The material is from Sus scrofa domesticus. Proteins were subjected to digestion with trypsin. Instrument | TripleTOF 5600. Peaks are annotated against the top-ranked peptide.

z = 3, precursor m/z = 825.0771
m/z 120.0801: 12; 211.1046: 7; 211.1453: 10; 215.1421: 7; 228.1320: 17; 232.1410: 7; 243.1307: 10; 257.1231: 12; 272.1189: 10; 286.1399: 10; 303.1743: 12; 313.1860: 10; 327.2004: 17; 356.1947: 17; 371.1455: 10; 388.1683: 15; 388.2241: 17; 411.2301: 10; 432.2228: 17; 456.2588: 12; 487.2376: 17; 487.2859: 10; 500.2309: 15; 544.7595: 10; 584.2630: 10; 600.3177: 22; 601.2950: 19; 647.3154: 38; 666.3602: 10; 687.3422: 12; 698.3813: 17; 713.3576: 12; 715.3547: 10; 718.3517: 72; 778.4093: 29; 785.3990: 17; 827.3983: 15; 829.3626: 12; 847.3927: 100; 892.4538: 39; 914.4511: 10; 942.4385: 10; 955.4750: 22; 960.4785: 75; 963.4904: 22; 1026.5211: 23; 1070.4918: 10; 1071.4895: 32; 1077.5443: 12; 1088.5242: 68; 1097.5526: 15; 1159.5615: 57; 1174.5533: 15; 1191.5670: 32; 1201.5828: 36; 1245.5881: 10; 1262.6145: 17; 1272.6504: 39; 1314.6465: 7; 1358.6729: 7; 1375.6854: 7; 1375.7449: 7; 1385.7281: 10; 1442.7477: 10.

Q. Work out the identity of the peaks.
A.
y2 +GR: 232.1410
y3 +A: 303.1743
y4 +E: 432.2228
y6 +SQ: 647.3154
y7 +A: 718.3517
y8 +E: 847.3927
y9 +L: 960.4785
y10 +Q: 1088.5242
y10++: 544.7595
y11 +A: 1159.5615
y12 +L: 1272.6504
y13 +L: 1385.7281
y14 +G: 1442.7477
b2 +VQ: 228.1320
b3 +Q: 356.1947
b4 +M: 487.2376
b5 +I: 600.3177
b7 +GQ: 785.3990
b11: 1201.5828
b12 +L: 1314.6465
y10-NH3: 1071.4895
y14-NH3++: 713.3576
b2-NH3: 211.1046
b10-H2O: 1070.4918
internal-QQ: 257.1231
internal-DGL: 286.1399
internal-LAQ: 313.1860
internal-QQM: 388.1683

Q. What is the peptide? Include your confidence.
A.
* VQQMIGQMDGLLAQLEASQEAGR	almost certain

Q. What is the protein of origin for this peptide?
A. Mitochondrial proton/calcium exchanger protein (A0A4X1T0Y5), residues 593 to 615; number of other genes with the same peptide: 11.